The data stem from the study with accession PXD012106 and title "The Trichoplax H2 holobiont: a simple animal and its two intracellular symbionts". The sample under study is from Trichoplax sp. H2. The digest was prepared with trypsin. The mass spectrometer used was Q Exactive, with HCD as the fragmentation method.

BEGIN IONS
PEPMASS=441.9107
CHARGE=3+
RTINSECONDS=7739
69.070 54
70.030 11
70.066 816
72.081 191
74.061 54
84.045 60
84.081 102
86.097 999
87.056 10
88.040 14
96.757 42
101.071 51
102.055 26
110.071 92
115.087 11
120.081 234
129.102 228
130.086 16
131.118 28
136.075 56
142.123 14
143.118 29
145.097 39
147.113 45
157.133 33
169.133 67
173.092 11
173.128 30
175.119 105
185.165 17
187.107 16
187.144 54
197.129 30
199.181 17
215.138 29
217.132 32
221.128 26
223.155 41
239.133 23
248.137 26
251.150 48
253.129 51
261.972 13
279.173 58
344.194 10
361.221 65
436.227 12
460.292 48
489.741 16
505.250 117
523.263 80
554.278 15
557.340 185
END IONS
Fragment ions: 175.119 (y1 +R) | 361.221 (y3 +SV) | 460.292 (y4 +V) | 557.340 (y5 +P) | 279.173 (y5^2) | 251.150 (b2 +HI) | 436.227 (b4 +QG) | 523.263 (b5 +S) | 344.194 (y3-NH3) | 505.250 (b5-H2O) | 253.129 (b5-H2O^2) | 223.155 (a2) | 169.133 (int. PV-CO) | 187.107 (int. VS) | 197.129 (int. PV) | 70.066 (P immonium) | 72.081 (V immonium) | 84.045 (Q-NH3 immonium) | 86.097 (L/I immonium) | 101.071 (Q immonium) | 110.071 (H immonium) | 120.081 (F immonium)
Call: HIQGSPFPVSVR - 99%
PTMs: none
Molecular formula: C60H94N18O16
Calculated mass: 1322.7095 Da
Share of listed intensity explained: 75%
Bond coverage: 7 of 11
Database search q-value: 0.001
Order taken from the database: H1-I2, Q3-G4, P6-F7, S10-V11